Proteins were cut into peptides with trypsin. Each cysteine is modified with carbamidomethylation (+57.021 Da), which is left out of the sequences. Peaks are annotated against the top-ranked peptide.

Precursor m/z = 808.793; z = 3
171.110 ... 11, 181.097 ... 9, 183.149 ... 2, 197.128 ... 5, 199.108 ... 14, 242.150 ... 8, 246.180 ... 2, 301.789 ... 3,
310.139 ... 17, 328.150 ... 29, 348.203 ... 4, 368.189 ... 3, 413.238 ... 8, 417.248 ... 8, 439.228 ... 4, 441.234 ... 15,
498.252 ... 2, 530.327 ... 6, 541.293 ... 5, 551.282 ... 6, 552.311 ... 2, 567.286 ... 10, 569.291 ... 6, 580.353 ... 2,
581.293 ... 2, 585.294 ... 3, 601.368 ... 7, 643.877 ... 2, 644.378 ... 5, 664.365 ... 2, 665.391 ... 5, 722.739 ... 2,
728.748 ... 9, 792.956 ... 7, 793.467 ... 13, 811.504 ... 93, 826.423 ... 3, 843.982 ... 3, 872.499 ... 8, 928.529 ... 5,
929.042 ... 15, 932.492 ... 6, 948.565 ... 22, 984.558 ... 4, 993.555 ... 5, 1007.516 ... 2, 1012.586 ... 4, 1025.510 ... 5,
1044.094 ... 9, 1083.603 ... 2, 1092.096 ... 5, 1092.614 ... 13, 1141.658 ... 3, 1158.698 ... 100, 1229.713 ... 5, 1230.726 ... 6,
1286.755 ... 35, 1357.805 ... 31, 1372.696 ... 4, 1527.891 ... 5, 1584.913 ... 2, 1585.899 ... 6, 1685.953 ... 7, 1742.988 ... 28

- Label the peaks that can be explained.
  246.180 y2; 417.248 y4; 530.327 y5; 601.368 y6; 811.504 y8; 948.565 y9; 1158.698 y11; 1229.713 y12; 1286.755 y13; 643.877 y13++; 1357.805 y14; 1527.891 y16; 1584.913 y17; 792.956 y17++; 1685.953 y18; 1742.988 y19; 928.529 y20++; 1092.096 y23++; 242.150 b3; 569.291 b6; 1141.658 y11-NH3; 984.558 y21-NH3++; 1083.603 y23-NH3++; 551.282 b6-H2O; 664.365 b7-H2O; 541.293 a6; 181.097 internal-PT-H2O; 199.108 internal-PT; 310.139 internal-PTE-H2O; 328.150 internal-PTE; 348.203 internal-PLH; 441.234 internal-LPTE; 498.252 internal-PTELG; 1230.726 y12 iso1

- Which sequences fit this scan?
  {"GALPTELGTGGLAGAPLHPLALGNVK": "confident"}

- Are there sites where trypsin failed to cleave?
  Missed sites: 0.

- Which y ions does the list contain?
  y2, y4, y5, y6, y8, y9, y11, y12, y13, y14, y16, y17, y18, y19, y20 and y23.

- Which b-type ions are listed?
  b3 and b6.

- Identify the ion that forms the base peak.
  m/z 1158.698 represents y11, namely the last 11 residues (PLHPLALGNVK), charge 1+.